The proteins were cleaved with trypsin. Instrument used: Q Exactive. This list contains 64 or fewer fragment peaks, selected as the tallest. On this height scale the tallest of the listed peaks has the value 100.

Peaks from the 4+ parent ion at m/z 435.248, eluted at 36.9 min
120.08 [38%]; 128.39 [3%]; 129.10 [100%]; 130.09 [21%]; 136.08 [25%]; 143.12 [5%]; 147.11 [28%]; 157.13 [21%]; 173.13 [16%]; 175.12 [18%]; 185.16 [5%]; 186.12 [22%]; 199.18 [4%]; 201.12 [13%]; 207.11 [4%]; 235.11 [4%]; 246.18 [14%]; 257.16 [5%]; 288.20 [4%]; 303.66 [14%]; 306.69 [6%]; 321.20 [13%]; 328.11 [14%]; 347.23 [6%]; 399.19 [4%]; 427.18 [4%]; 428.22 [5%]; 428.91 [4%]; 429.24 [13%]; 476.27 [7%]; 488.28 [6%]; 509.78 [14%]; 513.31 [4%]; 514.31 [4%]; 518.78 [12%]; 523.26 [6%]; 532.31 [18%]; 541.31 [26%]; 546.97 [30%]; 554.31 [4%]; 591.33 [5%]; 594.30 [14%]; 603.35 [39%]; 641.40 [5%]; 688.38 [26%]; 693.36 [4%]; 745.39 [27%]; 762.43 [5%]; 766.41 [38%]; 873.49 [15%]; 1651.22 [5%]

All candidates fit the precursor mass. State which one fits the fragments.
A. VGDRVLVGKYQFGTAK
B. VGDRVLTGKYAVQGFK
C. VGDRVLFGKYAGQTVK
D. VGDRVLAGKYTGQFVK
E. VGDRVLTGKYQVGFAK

Choice C (VGDRVLFGKYAGQTVK).

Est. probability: 99%
Marked peaks: {"imm(F)": 120.08, "a2": 129.10, "y1-NH3": 130.09, "imm(Y)": 136.08, "y1": 147.11, "int TV-CO": 173.13, "int GK": 186.12, "int TV": 201.12, "int YA-CO": 207.11, "int YA": 235.11, "y2": 246.18, "y3": 347.23, "b4": 428.22, "y9^2": 476.27, "y5-H2O": 514.31, "y5": 532.31, "y15^3": 546.97, "y6": 603.35, "y7": 766.41}